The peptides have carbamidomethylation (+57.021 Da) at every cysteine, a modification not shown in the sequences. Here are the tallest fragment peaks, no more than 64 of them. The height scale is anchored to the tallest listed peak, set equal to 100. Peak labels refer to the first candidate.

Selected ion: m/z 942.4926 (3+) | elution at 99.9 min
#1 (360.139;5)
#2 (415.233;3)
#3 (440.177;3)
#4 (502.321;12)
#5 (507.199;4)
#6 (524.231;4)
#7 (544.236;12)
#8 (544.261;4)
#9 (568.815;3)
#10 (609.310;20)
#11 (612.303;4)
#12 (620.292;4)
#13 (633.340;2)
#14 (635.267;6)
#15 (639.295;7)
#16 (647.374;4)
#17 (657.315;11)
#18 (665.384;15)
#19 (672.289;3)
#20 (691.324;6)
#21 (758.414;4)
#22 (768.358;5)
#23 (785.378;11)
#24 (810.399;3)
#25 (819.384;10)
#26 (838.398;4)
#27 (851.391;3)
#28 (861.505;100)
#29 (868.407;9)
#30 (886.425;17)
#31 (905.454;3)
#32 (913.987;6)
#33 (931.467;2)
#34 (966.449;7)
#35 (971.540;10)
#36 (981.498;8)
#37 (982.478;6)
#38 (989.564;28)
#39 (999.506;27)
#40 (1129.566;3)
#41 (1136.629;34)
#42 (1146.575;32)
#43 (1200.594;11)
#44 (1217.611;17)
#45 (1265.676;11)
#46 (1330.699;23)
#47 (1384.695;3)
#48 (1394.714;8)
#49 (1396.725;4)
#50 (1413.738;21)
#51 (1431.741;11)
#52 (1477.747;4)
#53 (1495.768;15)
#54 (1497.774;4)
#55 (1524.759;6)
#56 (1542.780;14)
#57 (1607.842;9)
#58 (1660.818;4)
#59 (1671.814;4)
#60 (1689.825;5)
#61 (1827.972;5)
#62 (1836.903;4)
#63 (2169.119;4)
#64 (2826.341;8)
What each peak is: 502.321 = y(4) | 665.384 = y(5) +Y | 861.505 = y(7) +PV | 989.564 = y(8) +Q | 1136.629 = y(9) +F | 568.815 = y(9)^2 | 1265.676 = y(10) +E | 633.340 = y(10)^2 | 1394.714 = y(11) +E | 1495.768 = y(12) +T | 913.987 = y(15)^2 +FAI | 2169.119 = y(18) +QTI | 544.236 = b(5) | 657.315 = b(6) +I | 785.378 = b(7) +Q | 886.425 = b(8) +T | 999.506 = b(9) +I | 1146.575 = b(10) +F | 1217.611 = b(11) +A | 1330.699 = b(12) +I | 1431.741 = b(13) +T | 1689.825 = b(15) +EE | 1836.903 = b(16) +F | 647.374 = y(5)-H2O | 1477.747 = y(12)-H2O | 768.358 = b(7)-NH3 | 868.407 = b(8)-H2O | 981.498 = b(9)-H2O | 982.478 = b(9)-NH3 | 1200.594 = b(11)-NH3 | 1413.738 = b(13)-H2O | 1542.780 = b(14)-H2O | 1671.814 = b(15)-H2O | 360.139 = internal TEE
Sequences that fit:
- LSDNNIQTIFAITEEFQPVYLELK | 99%
Modified residues: none
Chemical formula: C130H201N29O41
Monoisotopic mass: 2824.4535 Da
Error: +0.9 ppm
Intensity explained: 76%
Bonds covered: 15 of 23
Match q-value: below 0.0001
Residues the ladder does not order: L1-N5, P18-V19, L21-K24

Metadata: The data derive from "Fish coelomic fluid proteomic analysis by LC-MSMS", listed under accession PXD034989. Digest: trypsin. The experiment used timsTOF Pro as its mass spectrometer.